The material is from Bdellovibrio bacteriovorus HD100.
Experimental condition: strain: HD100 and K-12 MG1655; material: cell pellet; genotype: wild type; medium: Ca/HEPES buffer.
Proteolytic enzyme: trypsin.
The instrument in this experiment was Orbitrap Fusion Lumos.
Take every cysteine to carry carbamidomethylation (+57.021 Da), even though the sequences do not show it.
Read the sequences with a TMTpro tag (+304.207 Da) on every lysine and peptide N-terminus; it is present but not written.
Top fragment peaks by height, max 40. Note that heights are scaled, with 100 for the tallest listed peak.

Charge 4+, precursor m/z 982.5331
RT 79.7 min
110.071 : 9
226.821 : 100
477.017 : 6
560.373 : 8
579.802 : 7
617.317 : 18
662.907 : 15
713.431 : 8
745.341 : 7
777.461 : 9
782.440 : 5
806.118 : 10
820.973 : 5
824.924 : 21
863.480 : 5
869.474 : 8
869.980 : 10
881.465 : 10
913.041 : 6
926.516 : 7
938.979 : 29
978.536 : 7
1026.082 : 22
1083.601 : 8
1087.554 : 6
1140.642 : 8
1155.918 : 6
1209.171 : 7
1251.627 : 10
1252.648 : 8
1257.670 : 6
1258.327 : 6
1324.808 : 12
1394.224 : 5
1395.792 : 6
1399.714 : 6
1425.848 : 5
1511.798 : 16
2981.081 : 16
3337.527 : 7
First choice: AALSTDETTGFIHLDPEALSGATPETNKK (confidence 90%)
Modified residues: only the fixed ones; Calculated monoisotopic mass: 3926.1095 Da; Share of listed intensity explained: 46%; Bond coverage: 13 of 28; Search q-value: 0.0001; Organism: Bdellovibrio bacteriovorus; Measured neutral mass: 3926.103 Da; Residues whose order the peaks leave open: A1-L3, S4-D6, E7-G10, F11-I12, P16-E17, G21-A22, P24-K29
Explained peaks: y(6) (1324.81), y(6)++ (662.91), y(7) (1425.85), y(7)++ (713.43), y(9)++ (777.46), y(10)++ (820.97), y(12)++ (913.04), y(14)++ (1026.08), y(15)++ (1083.60), y(17)+++ (806.12), b(3) (560.37), b(6) (863.48), b(10) (1251.63), b(12) (1511.80), b(13)++ (824.92), b(14)++ (881.47), b(15)++ (938.98), b(18)++ (1087.55), Imm-H (110.07)